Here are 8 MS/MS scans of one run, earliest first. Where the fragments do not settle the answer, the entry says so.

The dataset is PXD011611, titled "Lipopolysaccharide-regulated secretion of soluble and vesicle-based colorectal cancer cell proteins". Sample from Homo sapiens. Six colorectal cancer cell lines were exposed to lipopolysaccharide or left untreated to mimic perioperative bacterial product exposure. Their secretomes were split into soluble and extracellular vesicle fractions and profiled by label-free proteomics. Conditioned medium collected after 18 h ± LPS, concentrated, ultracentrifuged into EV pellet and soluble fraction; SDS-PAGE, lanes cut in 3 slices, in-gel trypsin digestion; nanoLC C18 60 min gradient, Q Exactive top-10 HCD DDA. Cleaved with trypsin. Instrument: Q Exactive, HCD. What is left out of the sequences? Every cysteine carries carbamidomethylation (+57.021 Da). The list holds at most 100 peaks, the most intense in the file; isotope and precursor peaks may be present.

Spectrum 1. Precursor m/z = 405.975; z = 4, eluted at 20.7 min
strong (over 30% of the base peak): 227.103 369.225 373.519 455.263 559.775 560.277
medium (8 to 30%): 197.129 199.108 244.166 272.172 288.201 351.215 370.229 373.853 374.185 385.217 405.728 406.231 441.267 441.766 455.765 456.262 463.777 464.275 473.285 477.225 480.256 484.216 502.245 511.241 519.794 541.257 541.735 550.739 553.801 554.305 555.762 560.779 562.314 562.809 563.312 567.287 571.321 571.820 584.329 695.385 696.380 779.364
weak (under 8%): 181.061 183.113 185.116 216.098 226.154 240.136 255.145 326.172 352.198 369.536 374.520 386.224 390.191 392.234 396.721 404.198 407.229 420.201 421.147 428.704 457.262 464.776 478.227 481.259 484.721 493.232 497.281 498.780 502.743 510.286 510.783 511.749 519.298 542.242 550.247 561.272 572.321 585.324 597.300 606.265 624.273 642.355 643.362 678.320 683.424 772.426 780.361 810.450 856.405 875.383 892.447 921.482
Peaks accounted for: {"185.116": "y3++", "255.145": "y2-NH3", "272.172": "y2", "326.172": "internal PEV", "351.215": "y3-H2O", "352.198": "y3-NH3", "369.225": "y3", "370.229": "y3 M+1", "385.217": "b3", "396.721": "b7-H2O++", "455.263": "b8++", "455.765": "b8++ M+1", "456.262": "b8++ M+2", "480.256": "y4-NH3", "481.259": "y4-NH3 M+1", "497.281": "y4", "510.286": "b9-H2O++", "510.783": "b9-NH3++", "519.298": "b9++", "553.801": "b10-H2O++", "554.305": "b10-H2O++ M+1", "562.809": "b10++", "563.312": "b10++ M+1", "567.287": "y5-NH3", "810.450": "b7"}
Leading candidate: RVEAKPEVQSQPPR (very strong)
Organism: Homo sapiens

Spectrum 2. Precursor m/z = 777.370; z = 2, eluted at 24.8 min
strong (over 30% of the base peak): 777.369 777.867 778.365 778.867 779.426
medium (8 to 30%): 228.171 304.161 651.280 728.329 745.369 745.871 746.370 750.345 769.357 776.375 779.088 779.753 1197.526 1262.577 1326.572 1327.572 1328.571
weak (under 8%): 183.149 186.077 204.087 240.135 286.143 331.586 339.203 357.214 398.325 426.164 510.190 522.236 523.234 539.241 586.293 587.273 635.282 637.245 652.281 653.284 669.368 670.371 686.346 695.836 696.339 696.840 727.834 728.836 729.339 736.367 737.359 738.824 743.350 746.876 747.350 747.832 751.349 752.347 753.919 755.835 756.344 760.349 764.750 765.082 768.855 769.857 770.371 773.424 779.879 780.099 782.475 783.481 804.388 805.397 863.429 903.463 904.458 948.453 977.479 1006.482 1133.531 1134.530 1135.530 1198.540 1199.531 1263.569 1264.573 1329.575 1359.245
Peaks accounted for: {"228.171": "b2", "304.161": "y2", "339.203": "b3-H2O", "357.214": "b3", "522.236": "y4", "651.280": "y5", "652.281": "y5 M+1", "686.346": "y6-CH4SO", "695.836": "y12-CH4SO++", "696.339": "y12-CH4SO++ M+1", "696.840": "y12-CH4SO++ M+2", "727.834": "y12++", "728.329": "y12++ M+1", "728.836": "y12++ M+2", "729.339": "y12++ M+3", "745.369": "p-CH4SO++", "745.871": "p-CH4SO++ M+1", "746.370": "p-CH4SO++ M+2", "746.876": "p-CH4SO++ M+3", "750.345": "y6", "751.349": "y6 M+1", "752.347": "y6 M+2", "768.855": "p-NH3++", "769.357": "p-NH3++ M+1", "769.857": "p-NH3++ M+2", "777.369": "p++", "777.867": "p++ M+1", "778.365": "p++ M+2", "778.867": "p++ M+3", "804.388": "b7", "805.397": "b7 M+1", "863.429": "y7", "903.463": "b8", "977.479": "y8", "1133.531": "y10-CH4SO", "1134.530": "y10-CH4SO M+1", "1135.530": "y10-CH4SO M+2", "1197.526": "y10", "1262.577": "y11-CH4SO", "1263.569": "y11-CH4SO M+1", "1264.573": "y11-CH4SO M+2", "1326.572": "y11", "1327.572": "y11 M+1", "1328.571": "y11 M+2", "1329.575": "y11 M+3"}
Leading candidate: VKEGM[+31.9898]NIVEAM[+15.9949]ER (strong)
Organism: Homo sapiens

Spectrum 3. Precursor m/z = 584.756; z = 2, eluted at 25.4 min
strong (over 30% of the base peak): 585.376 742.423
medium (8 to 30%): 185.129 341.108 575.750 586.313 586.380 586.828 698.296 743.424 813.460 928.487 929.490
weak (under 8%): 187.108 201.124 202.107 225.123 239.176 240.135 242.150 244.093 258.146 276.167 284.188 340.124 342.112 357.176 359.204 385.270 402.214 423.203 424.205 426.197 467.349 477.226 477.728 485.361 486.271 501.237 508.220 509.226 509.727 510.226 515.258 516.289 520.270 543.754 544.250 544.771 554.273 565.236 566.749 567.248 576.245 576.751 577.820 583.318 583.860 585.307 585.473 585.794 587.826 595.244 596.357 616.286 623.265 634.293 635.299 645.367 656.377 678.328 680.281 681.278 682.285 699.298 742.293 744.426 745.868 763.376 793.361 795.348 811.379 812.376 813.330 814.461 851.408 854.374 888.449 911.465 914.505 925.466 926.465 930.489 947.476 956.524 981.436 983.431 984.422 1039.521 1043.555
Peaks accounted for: {"276.167": "y2", "340.124": "b4-H2O", "341.108": "b4-NH3", "342.112": "b4-NH3 M+1", "359.204": "y3-CH4SO", "423.203": "y3", "424.205": "y3 M+1", "575.750": "p-H2O++", "623.265": "y4-H2O", "634.293": "y5-CH4SO", "635.299": "y5-CH4SO M+1", "680.281": "y5-H2O", "698.296": "y5", "699.298": "y5 M+1", "811.379": "y6", "812.376": "y6 M+1", "983.431": "y8"}
Leading candidate: QGGDLGW[+31.9898]M[+15.9949]TR (strong)
Organism: Homo sapiens

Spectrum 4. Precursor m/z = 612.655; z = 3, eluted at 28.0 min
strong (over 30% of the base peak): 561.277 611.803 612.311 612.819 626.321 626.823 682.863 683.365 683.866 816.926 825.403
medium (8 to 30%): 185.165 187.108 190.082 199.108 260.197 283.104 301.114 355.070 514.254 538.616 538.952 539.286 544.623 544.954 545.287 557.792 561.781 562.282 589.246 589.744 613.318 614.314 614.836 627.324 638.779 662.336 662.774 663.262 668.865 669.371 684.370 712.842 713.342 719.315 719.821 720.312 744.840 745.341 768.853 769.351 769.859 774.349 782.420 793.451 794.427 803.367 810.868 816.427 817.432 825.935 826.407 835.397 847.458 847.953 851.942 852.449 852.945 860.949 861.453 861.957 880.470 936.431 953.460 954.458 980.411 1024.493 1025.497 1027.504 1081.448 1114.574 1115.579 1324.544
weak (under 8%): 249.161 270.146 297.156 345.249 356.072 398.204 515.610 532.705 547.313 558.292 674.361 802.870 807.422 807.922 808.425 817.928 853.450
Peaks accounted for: {"187.108": "y2", "557.792": "b9++", "558.292": "b9++ M+1", "626.321": "b10++", "626.823": "b10++ M+1", "627.324": "b10++ M+2", "682.863": "b11++", "683.365": "internal PHHIPT", "684.370": "internal PHHIPT M+1", "816.427": "b14-H2O++", "816.926": "b14-NH3++", "817.432": "b14-NH3++ M+1", "817.928": "b14-NH3++ M+2", "851.942": "b15-H2O++", "852.449": "b15-H2O++ M+1", "852.945": "b15-H2O++ M+2", "853.450": "b15-H2O++ M+3", "860.949": "b15++", "861.453": "b15++ M+1", "861.957": "b15++ M+2", "880.470": "b7", "1114.574": "b9", "1115.579": "b9 M+1"}
Leading candidate: RPLEQQQPHHIPTSAP (very strong)
Organism: Homo sapiens

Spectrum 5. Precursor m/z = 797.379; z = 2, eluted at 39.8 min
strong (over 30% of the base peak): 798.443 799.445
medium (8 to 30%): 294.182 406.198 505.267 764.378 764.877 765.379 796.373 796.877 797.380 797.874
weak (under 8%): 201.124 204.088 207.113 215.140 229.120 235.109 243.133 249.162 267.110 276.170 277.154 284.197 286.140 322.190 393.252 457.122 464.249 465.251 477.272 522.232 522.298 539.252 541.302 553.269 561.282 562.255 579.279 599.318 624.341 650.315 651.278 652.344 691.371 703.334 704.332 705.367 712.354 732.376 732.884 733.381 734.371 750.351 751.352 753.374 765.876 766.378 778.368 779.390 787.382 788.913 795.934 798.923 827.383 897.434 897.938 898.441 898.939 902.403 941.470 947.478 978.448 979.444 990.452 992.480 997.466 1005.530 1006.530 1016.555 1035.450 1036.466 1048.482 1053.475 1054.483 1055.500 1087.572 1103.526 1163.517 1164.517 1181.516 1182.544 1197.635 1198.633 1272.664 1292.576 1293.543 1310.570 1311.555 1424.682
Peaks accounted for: {"276.170": "y2", "284.197": "b3", "464.249": "y4", "465.251": "y4 M+1", "541.302": "b5", "562.255": "y5-NH3", "579.279": "y5", "650.315": "y6", "703.334": "y12-H2O++", "778.368": "y7", "797.380": "p++", "978.448": "y8-H2O", "979.444": "y8-H2O M+1", "997.466": "b9-H2O", "1035.450": "y9-H2O", "1053.475": "y9", "1054.483": "y9 M+1", "1163.517": "y10-H2O", "1164.517": "y10-NH3", "1181.516": "y10", "1292.576": "y11-H2O", "1293.543": "y11-NH3", "1310.570": "y11"}
Leading candidate: GILEQGW[+31.9898]QADSTTR (strong)
Organism: Homo sapiens

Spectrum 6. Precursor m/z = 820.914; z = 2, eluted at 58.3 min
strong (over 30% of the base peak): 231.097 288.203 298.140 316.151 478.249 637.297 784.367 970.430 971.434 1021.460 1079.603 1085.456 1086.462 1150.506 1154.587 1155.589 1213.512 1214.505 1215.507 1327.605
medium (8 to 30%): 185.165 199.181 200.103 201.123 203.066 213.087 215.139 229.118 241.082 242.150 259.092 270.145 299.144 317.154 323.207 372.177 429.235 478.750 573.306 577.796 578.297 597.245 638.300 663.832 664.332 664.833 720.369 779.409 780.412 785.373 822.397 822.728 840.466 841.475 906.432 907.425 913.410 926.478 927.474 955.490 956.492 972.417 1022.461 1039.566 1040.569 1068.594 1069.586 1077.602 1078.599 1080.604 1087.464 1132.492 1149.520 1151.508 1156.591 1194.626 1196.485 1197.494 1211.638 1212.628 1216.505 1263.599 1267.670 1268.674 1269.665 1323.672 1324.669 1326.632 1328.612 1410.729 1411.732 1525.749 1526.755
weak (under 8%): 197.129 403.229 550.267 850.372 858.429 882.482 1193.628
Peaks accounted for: {"200.103": "b3", "213.087": "y2-H2O", "231.097": "y2", "577.796": "b11++", "578.297": "b11++ M+1", "663.832": "y11-H2O++", "664.332": "y11-H2O++ M+1", "664.833": "y11-H2O++ M+2", "779.409": "b8", "780.412": "b8 M+1", "926.478": "b9", "927.474": "b9 M+1", "1039.566": "b10", "1040.569": "b10 M+1", "1154.587": "b11", "1155.589": "b11 M+1", "1156.591": "b11 M+2", "1267.670": "b12", "1268.674": "b12 M+1", "1410.729": "b13", "1411.732": "b13 M+1", "1525.749": "b14", "1526.755": "b14 M+1"}
Leading candidate: GAAPPKQEFLDIE[+14.0157]DP (strong)
Organism: Homo sapiens

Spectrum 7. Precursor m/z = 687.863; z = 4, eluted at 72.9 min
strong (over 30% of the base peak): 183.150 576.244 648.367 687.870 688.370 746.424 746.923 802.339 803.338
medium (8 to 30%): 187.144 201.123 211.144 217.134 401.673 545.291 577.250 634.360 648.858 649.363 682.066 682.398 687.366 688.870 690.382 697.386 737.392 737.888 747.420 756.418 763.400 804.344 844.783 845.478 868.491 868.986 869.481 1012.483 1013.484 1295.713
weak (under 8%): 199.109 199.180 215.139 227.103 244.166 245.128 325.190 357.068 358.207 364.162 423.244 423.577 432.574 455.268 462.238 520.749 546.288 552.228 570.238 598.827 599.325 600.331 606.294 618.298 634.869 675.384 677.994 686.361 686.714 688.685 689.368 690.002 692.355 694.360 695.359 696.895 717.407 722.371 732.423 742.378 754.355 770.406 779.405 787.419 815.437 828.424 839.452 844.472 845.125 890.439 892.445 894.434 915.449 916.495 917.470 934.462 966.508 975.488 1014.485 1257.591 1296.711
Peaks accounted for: {"364.162": "y3", "401.673": "y7++", "432.574": "b13+++", "455.268": "b5-H2O", "576.244": "y5", "577.250": "y5 M+1", "598.827": "b12++", "599.325": "b12++ M+1", "648.367": "b13++", "696.895": "b14++", "746.424": "b15++", "746.923": "b15++ M+1", "747.420": "b15++ M+2", "802.339": "y7", "803.338": "y7 M+1", "804.344": "y7 M+2", "868.491": "b17++", "868.986": "b17++ M+1", "869.481": "b17++ M+2", "1012.483": "y9", "1013.484": "y9 M+1", "1014.485": "y9 M+2", "1295.713": "b13", "1296.711": "b13 M+1"}
Leading candidate: SSKAVVHGILM[+15.9949]GVPVPFPIPEPDGCK isolated at M+1 (strong)
Organism: Homo sapiens

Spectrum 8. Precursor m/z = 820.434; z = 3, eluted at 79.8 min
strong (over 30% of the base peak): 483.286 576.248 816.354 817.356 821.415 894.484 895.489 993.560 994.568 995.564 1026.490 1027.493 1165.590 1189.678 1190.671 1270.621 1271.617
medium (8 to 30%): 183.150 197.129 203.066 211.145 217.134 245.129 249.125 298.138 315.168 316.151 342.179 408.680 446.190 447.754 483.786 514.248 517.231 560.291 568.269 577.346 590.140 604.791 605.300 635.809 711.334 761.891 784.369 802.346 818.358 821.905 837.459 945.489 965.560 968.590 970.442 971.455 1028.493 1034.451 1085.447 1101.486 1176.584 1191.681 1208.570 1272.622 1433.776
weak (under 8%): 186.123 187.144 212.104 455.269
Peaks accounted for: {"183.150": "internal PI-CO", "197.129": "internal VP", "211.145": "internal PI", "217.134": "internal PF-CO", "245.129": "internal PF", "342.179": "internal PFP", "408.680": "y7++", "447.754": "b9++", "576.248": "y5", "577.346": "b6", "635.809": "y11++", "816.354": "y7", "817.356": "y7 M+1", "818.358": "y7 M+2", "837.459": "b8", "894.484": "b9", "895.489": "b9 M+1", "965.560": "a10", "993.560": "b10", "994.568": "b10 M+1", "995.564": "b10 M+2", "1026.490": "y9", "1027.493": "y9 M+1", "1028.493": "y9 M+2", "1189.678": "b12", "1190.671": "b12 M+1", "1191.681": "b12 M+2", "1270.621": "y11", "1271.617": "y11 M+1", "1272.622": "y11 M+2", "1433.776": "b14"}
Leading candidate: AVVHGILM[+15.9949]GVPVPFPIPE[+14.0157]PDGCK (weak)